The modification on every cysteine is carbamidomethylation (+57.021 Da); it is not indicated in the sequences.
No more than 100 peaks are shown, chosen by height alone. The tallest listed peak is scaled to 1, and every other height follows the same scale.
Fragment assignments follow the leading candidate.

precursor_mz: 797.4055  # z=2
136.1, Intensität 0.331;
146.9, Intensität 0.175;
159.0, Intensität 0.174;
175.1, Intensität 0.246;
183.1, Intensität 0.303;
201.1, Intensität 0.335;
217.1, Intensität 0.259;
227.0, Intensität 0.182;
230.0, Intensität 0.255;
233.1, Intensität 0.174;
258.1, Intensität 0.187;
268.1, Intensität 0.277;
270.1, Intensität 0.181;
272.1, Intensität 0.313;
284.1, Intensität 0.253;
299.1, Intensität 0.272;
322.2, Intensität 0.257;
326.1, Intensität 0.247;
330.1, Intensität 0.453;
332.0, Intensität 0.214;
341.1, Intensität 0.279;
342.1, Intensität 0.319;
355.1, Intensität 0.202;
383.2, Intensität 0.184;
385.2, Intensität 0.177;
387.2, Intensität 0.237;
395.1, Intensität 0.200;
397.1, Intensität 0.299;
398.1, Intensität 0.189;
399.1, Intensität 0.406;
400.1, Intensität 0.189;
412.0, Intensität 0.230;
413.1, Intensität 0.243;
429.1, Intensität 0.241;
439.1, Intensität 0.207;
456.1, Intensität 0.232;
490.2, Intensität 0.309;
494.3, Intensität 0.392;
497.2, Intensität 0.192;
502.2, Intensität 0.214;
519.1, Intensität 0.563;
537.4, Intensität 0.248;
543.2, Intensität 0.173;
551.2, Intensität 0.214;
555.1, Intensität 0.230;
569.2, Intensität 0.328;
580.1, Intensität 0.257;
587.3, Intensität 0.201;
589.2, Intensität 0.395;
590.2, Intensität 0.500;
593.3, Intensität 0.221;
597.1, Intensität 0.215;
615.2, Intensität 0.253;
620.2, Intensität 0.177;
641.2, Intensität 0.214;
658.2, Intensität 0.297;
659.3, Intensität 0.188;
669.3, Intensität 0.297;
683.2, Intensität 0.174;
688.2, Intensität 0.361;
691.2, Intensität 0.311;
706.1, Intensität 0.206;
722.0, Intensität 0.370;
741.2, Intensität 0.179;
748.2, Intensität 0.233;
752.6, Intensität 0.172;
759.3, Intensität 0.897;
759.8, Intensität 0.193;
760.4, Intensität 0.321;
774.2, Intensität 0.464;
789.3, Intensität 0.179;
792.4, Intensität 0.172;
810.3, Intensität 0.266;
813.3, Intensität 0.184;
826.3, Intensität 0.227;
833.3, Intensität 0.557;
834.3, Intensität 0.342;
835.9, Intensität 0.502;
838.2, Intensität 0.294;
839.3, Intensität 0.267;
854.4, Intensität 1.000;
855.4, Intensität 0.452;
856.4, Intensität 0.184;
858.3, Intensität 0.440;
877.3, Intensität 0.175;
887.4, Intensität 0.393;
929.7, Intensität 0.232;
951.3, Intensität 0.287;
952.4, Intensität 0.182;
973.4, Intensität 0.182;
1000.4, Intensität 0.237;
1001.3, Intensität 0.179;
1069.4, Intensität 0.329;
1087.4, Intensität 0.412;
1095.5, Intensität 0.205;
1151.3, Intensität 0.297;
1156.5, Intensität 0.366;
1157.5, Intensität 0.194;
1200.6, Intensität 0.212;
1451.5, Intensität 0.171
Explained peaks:
146.9,y1
217.1,b2
258.1,y2-18
330.1,b3
502.2,a5 or y4-17
519.1,y4
590.2,y5
615.2,a6
691.2,y6
838.2,y7
951.3,y8
952.4,y8 iso1
1151.3,y10
What it could be:
- TDILSLLM(ox)TAQDEK (0.90)
Monoisotopic mass: 1592.7967 Da | Precursor mass error: -0.2 ppm | Intensity explained: 14% | Backbone bonds with an ion: 9 of 13 | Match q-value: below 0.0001 | From protein: Cytochrome P450 (Tery_3119, Q10ZS2) | Residues: 229-242 | Protein's organism: Trichodesmium erythraeum

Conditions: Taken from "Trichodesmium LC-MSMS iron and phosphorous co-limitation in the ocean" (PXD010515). Material from Trichodesmium erythraeum IMS101 was analysed. Experimental condition: strain: IMS101. Digested with trypsin. Spectra were acquired on Orbitrap Fusion. MS2 resolution: low (0.5 m/z tolerance).